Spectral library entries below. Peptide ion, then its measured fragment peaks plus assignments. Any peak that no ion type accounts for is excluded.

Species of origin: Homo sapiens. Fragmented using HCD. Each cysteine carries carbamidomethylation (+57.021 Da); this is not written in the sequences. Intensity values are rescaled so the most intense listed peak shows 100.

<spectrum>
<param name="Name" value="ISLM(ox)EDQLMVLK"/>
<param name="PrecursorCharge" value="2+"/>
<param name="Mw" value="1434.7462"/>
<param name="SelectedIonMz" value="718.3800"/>
<masses>101.071 129.103 130.086 147.113 173.129 183.113 201.124 260.197 296.197 348.158 359.266 490.308 561.782 586.326 618.324 731.446 846.480 975.519 1122.561 1235.633</masses>
<heights>24 42 31 81 91 97 100 74 45 19 39 29 34 27 26 17 48 87 44 15</heights>
<annotation>"Imm-Q" "y1-H2O+" "y1-NH3+" "y1+" "a2+" "b2-H2O+" "b2+" "y2+" "b3-H2O+" "internal SLM(ox)" "y3+" "y4+" "y9++" "y10-CH4SO++" "y10++" "y6+" "y7+" "y8+" "y9+" "y10+"</annotation>
</spectrum>
Estimated confidence: firm, 99%